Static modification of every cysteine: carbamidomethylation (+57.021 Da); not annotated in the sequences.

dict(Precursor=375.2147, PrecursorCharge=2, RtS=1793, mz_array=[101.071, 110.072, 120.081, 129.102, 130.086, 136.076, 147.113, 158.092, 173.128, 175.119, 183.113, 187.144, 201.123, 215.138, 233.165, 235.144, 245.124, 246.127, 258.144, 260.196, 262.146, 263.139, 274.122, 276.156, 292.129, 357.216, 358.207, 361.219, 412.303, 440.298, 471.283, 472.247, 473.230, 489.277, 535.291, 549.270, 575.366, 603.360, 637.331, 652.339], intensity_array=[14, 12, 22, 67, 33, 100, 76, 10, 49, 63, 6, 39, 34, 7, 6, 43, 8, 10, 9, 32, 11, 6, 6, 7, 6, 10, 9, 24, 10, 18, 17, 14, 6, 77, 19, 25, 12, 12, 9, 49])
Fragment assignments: 147.113 = y_1 +K, 535.291 = y_5, 215.138 = b_2 +TL, 129.102 = y_1-H2O, 130.086 = y_1-NH3, 201.123 = y_2-NH3, 187.144 = a_2
Ranking: {"TLAM(ox)VAK": "75%", "TLM(ox)GALK": "10%"}
Measured neutral mass: 748.415 Da

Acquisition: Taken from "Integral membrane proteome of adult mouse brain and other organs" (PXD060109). The sample derives from Mus musculus. The sample: genotype: wild type; material: intestine; extract: integral membrane fraction (carbonate-extracted); time: adult. For digestion, trypsin was used.